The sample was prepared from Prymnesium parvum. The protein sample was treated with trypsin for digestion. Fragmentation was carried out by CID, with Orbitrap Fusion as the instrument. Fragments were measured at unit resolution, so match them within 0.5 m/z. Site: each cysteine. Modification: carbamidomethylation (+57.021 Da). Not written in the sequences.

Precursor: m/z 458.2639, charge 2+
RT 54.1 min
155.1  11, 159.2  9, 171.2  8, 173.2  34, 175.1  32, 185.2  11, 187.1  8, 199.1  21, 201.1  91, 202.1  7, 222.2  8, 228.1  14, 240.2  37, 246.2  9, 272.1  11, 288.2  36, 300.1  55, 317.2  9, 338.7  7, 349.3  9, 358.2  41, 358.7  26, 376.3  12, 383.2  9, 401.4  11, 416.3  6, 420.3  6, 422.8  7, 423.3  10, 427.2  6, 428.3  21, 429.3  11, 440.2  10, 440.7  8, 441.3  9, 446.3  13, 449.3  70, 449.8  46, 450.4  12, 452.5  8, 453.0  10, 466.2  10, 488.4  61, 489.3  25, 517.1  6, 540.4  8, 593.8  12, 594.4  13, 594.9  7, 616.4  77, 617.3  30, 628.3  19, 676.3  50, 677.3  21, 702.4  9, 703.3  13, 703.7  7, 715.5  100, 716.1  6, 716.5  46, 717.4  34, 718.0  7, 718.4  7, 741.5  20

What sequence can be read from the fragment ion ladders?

The uncharged mass of the precursor at m/z 458.2639 (2+) is 914.513 Da.

In the y series, reading runs from the C-terminus and begins at water plus a proton (19.018):
y1 175.1: +156.1 = R
y2 288.2: +113.1 = L/I
y3 401.4: +113.2 = L/I
y4 488.4: +87.0 = S
y5 616.4: +128.0 = K/Q
y6 715.5: +99.1 = V
From the final y ion to the whole peptide (MH+): 200.0 = perhaps A + E, or L/I + S, or T + V (order unknown)

b ions read from the N-terminal end; the starting point is a proton (1.007):
b2 201.1: +200.1 = perhaps A + E, or L/I + S, or T + V (order unknown)
b3 300.1: +99.0 = V
b4 428.3: +128.2 = K/Q
b6 628.3: +200.0 = perhaps A + E, or L/I + S, or T + V (order unknown)
b7 741.5: +113.2 = L/I
Last b ion to MH+ minus water: 156.0 = R

Result: (200.1 Da)V(K/Q)SLLR, incomplete where a mass is shown. L = Leu or Ile.

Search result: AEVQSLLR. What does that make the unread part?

- AE: calculated 200.080, observed 200.1
The peptide's calculated mass is 914.519 Da.

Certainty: secure
Assignments: 715.5 y6; 201.1 b2; 616.4 y5; 449.3 parent-H2O 2+; 488.4 y4; 300.1 b3; 358.2 y6 2+; 288.2 y2; 173.2 a2; 175.1 y1; 617.3 y5 isotope; 489.3 y4 isotope; 428.3 b4; 741.5 b7; 628.3 b6; 272.1 a3; 401.4 y3; 422.8 y7 2+